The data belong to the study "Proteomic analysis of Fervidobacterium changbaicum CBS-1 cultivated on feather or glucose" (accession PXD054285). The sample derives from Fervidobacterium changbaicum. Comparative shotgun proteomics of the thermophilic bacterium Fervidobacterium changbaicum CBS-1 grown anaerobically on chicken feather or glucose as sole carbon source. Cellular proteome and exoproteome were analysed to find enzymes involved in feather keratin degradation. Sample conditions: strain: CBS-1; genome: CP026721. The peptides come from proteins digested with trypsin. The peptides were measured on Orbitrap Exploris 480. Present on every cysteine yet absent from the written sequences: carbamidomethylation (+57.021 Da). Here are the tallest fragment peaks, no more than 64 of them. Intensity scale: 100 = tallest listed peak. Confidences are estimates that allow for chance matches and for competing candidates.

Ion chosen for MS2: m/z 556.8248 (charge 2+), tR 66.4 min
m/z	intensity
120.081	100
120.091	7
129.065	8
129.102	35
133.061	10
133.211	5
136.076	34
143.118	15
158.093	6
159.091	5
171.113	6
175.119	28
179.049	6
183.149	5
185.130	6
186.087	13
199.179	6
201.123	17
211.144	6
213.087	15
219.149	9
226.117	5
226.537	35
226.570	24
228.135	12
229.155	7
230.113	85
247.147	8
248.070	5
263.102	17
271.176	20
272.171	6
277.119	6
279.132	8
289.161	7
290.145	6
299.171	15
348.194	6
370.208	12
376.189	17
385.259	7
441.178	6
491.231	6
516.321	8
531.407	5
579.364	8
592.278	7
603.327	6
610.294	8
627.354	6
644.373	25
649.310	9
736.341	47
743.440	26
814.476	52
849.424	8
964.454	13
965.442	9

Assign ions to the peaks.
y1 (175.119), y2 (290.145), y5 (644.373), y6 (743.440), y7 (814.476), b2 (129.065), b3 (186.087), b4 (299.171), b5 (370.208), a3 (158.093), a4 (271.176), internal-GGL (228.135)

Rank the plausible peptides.
AGGLAVQILDR
Confidence in the match: confident, 99%
Other contenders: nothing close